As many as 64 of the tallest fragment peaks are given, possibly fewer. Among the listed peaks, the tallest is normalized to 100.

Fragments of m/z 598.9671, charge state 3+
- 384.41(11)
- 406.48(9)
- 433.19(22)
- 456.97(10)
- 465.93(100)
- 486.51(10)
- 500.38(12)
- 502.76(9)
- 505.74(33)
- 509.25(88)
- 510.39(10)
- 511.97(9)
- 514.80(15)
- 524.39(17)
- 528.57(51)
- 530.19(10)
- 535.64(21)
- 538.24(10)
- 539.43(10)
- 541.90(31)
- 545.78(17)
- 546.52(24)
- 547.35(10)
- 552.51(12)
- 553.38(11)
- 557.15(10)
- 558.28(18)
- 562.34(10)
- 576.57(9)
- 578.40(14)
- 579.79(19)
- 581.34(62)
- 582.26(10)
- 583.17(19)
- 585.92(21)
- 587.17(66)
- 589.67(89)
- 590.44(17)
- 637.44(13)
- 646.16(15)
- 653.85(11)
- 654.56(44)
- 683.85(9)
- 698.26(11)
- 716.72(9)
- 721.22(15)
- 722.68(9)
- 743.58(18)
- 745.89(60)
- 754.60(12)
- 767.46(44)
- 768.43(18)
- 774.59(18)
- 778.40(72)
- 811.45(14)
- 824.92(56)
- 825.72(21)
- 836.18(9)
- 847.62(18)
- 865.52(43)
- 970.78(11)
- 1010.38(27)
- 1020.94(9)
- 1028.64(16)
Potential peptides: {"DRPTLALYSGEDATGTK": "99%"}
Elemental formula: C76H123N21O29
Calculated mass: 1793.8796 Da
Error: -0.0 ppm
Matched intensity: 40%
Cleavages seen: 7 of 16
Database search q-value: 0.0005
Precursor neutral mass: 1793.879 Da
Assigned peaks: 384.41 -> b7^2+ | 433.19 -> y9^2+ | 465.93 -> b8^2+ | 509.25 -> b9^2+ | 514.80 -> y10^2+ | 654.56 -> b6 or y13-H2O^2+ | 721.22 -> y7 | 745.89 -> b14^2+ | 767.46 -> b7 | 768.43 -> b7 isotope | 774.59 -> b15^2+ | 778.40 -> y8 | 824.92 -> b16^2+ | 865.52 -> y9

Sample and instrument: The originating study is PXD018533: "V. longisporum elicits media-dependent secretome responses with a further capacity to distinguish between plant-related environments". The sample originates from Verticillium longisporum. Peptides were generated by digestion with trypsin. Instrument: LTQ Orbitrap Velos (fragmentation by CID). Fragment tolerance: 0.5 m/z.